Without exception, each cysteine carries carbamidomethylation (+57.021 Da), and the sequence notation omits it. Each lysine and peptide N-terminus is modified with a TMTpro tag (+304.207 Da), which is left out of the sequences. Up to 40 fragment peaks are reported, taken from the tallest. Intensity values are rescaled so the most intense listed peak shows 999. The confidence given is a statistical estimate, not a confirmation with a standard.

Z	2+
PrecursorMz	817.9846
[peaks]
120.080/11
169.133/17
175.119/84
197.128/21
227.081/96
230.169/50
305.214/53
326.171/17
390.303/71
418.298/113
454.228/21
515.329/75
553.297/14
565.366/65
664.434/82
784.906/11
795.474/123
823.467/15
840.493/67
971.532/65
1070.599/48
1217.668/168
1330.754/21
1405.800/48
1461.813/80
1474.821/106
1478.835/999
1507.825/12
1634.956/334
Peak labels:
- y1 +R, 175.119
- y4 +QVI, 515.329
- y7 +PVE, 840.493
- y8 +M, 971.532
- y9 +V, 1070.599
- y10 +F, 1217.668
- b1 +I, 418.298
- b2 +F, 565.366
- b3 +V, 664.434
- b4 +M, 795.474
- y7-NH3, 823.467
- a1, 390.303
- precursor, 1634.956
- PVE internal, 326.171
- PVEQ internal, 454.228
- PVEQV internal, 553.297
- imm(F), 120.080
- intact tag, 305.214
Match: IFVMPVEQVIR
Estimated confidence: almost certain
Formula: C70[13C]7H128N16[15N]2O18S
Precursor mass error: -0.2 ppm
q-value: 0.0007

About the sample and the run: The peptides come from proteins digested with trypsin. Data were collected on Orbitrap Exploris 480. Where isotope peaks gave a fragment's charge, it was converted to its singly charged m/z.